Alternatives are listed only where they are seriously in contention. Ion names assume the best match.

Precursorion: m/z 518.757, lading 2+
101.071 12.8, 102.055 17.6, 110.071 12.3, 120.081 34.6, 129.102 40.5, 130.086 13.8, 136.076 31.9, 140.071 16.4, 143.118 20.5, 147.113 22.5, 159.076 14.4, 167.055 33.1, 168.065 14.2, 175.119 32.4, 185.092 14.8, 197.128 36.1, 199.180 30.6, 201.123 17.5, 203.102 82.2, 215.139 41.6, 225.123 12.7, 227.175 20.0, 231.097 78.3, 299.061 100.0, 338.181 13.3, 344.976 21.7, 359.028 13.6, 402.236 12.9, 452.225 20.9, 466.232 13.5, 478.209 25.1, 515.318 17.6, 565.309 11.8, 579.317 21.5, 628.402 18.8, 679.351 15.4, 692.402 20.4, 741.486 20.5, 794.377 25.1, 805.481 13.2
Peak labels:
- a1, 102.055
- immonium Y, 136.076
- y1, 175.119
- a2, 215.139
- b2-H2O, 225.123
- y2, 338.181
- y3, 452.225
- y4, 565.309
- y5, 679.351
- y6, 794.377
Peptide call: ELDNLNYR [99%]
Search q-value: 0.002
Observed mass: 1035.499 Da

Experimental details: The sample was taken from Drosophila melanogaster. Digested with trypsin. Which instrument and fragmentation? Q Exactive and HCD.